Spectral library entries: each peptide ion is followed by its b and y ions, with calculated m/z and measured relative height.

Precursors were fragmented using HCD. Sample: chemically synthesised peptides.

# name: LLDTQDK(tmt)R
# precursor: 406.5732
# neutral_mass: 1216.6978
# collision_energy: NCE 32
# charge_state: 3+
mz         I(rel) [%] assignment
175.1190   13         y1
227.1754   4          b2
266.6920   64         y2++
324.2055   3          y3++
388.2348   2          y4++
438.7587   48         y5++
496.2721   100        y6++
552.8141   63         y7++

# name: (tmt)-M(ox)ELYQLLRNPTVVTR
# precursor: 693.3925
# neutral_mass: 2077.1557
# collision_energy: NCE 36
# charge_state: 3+
mz         I(rel) [%] assignment
175.1190   7          y1
619.3323   1          b3
672.4039   100        y6
786.4468   3          y7
786.9647   2          y13++
851.4860   2          y14++
852.4713   1          b12++

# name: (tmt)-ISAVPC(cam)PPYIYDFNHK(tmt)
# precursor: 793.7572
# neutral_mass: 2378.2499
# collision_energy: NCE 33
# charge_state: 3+
mz         I(rel) [%] assignment
257.1710   6          y2++
314.1924   4          y3++
343.2543   9          b1
376.2757   25         y1
387.7266   6          y4++
430.2863   4          b2
445.2401   7          y5++
501.3234   25         b3
513.3347   17         y2
526.7718   11         y6++
583.3138   5          y7++
600.3918   100        b4
627.3776   12         y3
664.8455   2          y8++
697.4446   2          b5
713.3718   10         y9++
761.8983   77         y10++
774.4460   14         y4
857.4752   58         b6
889.4730   15         y5
1052.5363  20         y6
1165.6204  7          y7
1214.6440  3          b9
1327.7281  2          b10
1328.6836  4          y8
1425.7365  5          y9
1522.7892  3          y10

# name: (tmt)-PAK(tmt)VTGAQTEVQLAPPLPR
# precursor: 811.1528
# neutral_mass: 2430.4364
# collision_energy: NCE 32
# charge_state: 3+
mz         I(rel) [%] assignment
175.1190   9          y1
272.1717   17         y2
290.1843   9          y5++
378.2626   18         b3++
398.2601   6          b2
427.7968   13         b4++
478.3207   16         b5++
482.3085   12         y4
506.8314   22         b6++
542.3500   24         b7++
579.3613   92         y5
606.3793   56         b8++
650.3984   42         y6
656.9031   33         b9++
721.4244   100        b10++
755.5180   7          b3
763.4825   33         y7
770.9586   54         b11++
834.9879   67         b12++
854.5864   7          b4
891.5411   59         y8
927.0485   22         b14++
955.6341   5          b5
990.6095   28         y9
1012.6555  3          b6
1017.5991  3          y17++
1083.6926  8          b7
1119.6521  17         y10
1129.1697  15         b18++
1211.7512  6          b8
1220.6997  20         y11
1312.7990  3          b9
1419.7954  5          y13
1441.8416  8          b10
1476.8169  12         y14
1540.9099  4          b11
1577.8646  14         y15
1676.9330  6          y16

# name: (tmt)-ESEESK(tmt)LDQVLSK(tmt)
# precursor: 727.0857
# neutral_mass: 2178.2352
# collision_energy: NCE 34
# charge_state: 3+
mz         I(rel) [%] assignment
359.2128   22         b1
376.2757   23         y1
446.2448   7          b2
463.3078   40         y2
574.8136   18         b6++
575.2874   16         b3
576.3918   37         y3
631.3557   8          b7++
675.4603   15         y4
688.8691   100        b8++
694.9475   3          y8++
704.3300   18         b4
738.4635   9          y9++
752.8984   42         b9++
791.3621   9          b5
802.4326   22         b10++
803.5188   37         y5
858.9746   10         b11++
867.5061   3          y11++
902.4907   4          b12++
911.0221   12         y12++
918.5458   16         y6
1031.6299  10         y7
1148.6200  4          b6
1261.7040  2          b7
1376.7310  7          b8
1504.7896  3          b9
1603.8579  2          b10

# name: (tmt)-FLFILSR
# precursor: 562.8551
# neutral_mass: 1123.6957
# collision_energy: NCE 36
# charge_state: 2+
mz         I(rel) [%] assignment
175.1190   59         y1
262.1510   9          y2
375.2350   4          y3
377.2386   34         b1
488.3191   4          y4
490.3227   39         b2
635.3875   20         y5
637.3911   100        b3
748.4716   36         y6
750.4752   80         b4
863.5592   31         b5
950.5912   18         b6

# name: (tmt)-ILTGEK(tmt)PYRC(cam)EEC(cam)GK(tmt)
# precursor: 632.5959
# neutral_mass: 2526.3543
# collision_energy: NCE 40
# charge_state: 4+
mz         I(rel) [%] assignment
297.1676   5          y3++
343.2543   77         b1
376.2757   25         y1
433.2972   64         y2
456.3383   39         b2
506.3132   7          b9+++
550.8576   100        b6++
557.3860   17         b3
559.6568   2          b10+++
584.2761   3          y7++
593.3278   81         y3
595.6445   25         y10+++
599.3840   2          b7++
602.6710   11         b11+++
614.4075   15         b4
638.6586   2          y11+++
645.6852   8          b12+++
657.6658   11         y12+++
665.8077   3          y8++
680.9156   16         b8++
691.3483   21         y13+++
699.0287   5          b13+++
714.3341   35         y9++
718.0359   4          b14+++
722.3704   42         y4
729.0430   44         y14+++
743.4501   31         b5
851.4130   16         y5
892.9630   5          y10++
903.5029   2          b11++
968.0242   4          b12++
985.9951   11         y12++
1011.4437  23         y6
1036.5189  13         y13++
1076.5502  5          b14++
1093.0609  12         y14++
1427.6609  4          y9

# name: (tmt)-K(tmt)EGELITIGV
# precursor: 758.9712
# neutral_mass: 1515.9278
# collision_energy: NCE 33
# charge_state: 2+
mz         I(rel) [%] assignment
175.1077   3          y2
288.1918   3          y3
389.2395   2          y4
508.3130   29         b5++
564.8551   52         b6++
587.4281   1          b1
615.3789   100        b7++
671.9210   26         b8++
700.4317   22         b9++
716.4707   1          b2
902.5347   2          b4
1015.6188  5          b5
1128.7029  5          b6
1229.7506  3          b7